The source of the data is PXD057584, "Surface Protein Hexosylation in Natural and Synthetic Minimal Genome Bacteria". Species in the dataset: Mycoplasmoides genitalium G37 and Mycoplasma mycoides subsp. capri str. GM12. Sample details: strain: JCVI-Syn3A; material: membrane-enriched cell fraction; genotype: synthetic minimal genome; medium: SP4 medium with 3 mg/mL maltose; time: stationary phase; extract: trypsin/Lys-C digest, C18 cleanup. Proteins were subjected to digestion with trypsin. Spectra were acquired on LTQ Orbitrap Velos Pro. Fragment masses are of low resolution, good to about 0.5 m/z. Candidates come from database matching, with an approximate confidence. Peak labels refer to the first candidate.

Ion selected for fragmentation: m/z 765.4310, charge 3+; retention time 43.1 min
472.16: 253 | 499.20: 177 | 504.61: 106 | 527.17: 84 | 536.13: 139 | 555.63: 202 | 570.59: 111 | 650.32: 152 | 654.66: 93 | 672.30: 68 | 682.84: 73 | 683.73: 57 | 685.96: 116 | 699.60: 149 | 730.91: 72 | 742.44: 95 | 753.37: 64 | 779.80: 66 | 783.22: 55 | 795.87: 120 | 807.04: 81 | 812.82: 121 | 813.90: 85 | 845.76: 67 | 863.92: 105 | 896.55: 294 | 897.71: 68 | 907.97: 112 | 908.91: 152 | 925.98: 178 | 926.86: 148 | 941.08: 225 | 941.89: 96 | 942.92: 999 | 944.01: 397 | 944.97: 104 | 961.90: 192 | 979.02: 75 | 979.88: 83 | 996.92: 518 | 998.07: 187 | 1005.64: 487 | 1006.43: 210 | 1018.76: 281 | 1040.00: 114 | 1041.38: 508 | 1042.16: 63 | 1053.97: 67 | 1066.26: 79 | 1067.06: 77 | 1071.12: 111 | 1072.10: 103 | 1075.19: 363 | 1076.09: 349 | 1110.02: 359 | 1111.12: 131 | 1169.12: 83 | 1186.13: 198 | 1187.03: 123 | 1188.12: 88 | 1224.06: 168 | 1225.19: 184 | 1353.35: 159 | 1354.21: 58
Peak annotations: 504.61 is y4+ | 845.76 is y7+ +NNI | 942.92 is y8+ +P | 472.16 is y8++ | 536.13 is y9++ +Q | 1186.13 is y10+ +D | 650.32 is y11++ +I | 570.59 is b5+ | 699.60 is b6+ +E | 812.82 is b7+ +I | 996.92 is b9+ +IA | 1110.02 is b10+ +I | 555.63 is b10++ | 961.90 is b17++ | 1053.97 is y9-NH3+ | 908.91 is b8-NH3+ | 979.02 is b9-H2O+ | 979.88 is b9-NH3+ | 944.01 is y8+ isotope | 998.07 is b9+ isotope | 1111.12 is b10+ isotope | 1187.03 is y10+ isotope
Candidate peptides:
#1 TIQNLEIIAIDQPNNIMLIK (0.99)
Modified residues: none | Formula: C102H176N26O31S | Theoretical neutral mass: 2293.2716 Da | Cleavages seen: 10 of 19 | Protein match: Large ribosomal subunit protein uL3 (rplC, Q6MSM6) | Residues: 167-186 | Residues whose order the peaks leave open: T1-L5, I8-A9, N14-I16, L18-K20